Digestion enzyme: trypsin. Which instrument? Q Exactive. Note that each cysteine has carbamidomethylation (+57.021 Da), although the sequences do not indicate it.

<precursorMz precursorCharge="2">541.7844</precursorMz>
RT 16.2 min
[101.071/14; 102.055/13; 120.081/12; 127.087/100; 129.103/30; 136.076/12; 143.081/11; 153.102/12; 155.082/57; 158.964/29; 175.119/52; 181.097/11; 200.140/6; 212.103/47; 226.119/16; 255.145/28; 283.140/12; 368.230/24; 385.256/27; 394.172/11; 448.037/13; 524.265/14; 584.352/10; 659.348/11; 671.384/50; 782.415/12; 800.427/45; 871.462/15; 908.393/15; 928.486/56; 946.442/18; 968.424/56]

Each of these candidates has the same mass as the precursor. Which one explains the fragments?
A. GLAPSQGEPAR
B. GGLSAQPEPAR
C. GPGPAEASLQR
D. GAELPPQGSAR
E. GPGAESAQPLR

E.

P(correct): 99%
Assignments: 101.071 immonium Q, 102.055 immonium E, 127.087 a2, 155.082 b2, 175.119 y1, 212.103 b3, 226.119 internal QP, 255.145 a4, 283.140 b4, 368.230 y3-17, 385.256 y3, 394.172 b5-18, 584.352 y5, 671.384 y6, 782.415 y7-18, 800.427 y7, 871.462 y8, 928.486 y9